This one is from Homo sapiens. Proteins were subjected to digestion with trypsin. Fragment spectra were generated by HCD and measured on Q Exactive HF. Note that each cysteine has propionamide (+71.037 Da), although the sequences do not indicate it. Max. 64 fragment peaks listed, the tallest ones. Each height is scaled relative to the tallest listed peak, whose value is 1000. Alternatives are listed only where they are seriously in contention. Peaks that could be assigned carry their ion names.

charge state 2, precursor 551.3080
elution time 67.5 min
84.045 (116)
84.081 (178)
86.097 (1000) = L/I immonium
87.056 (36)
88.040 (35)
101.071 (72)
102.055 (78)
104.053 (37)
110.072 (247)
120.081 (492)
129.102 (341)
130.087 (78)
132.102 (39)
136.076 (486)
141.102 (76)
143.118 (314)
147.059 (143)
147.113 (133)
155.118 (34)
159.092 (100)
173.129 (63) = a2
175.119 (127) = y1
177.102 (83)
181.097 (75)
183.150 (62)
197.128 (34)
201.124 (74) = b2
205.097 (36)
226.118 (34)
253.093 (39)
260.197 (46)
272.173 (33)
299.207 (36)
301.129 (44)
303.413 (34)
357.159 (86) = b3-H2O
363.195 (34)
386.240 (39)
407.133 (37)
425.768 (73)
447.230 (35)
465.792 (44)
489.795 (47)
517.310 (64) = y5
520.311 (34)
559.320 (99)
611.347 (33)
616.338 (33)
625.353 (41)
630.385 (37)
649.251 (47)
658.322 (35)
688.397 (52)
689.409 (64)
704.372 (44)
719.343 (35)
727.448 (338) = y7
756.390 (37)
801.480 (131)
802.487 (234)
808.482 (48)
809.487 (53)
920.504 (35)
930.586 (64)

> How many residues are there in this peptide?
10 residues.

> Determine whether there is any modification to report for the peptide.
Nope.

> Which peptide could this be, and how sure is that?
LSCPITALGR
Match confidence: 98%
Runners-up: nothing close

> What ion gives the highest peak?
The peak at m/z 86.097 comes from L/I immonium, that is, the immonium ion of leucine or isoleucine.

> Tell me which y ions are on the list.
y1, y5 and y7.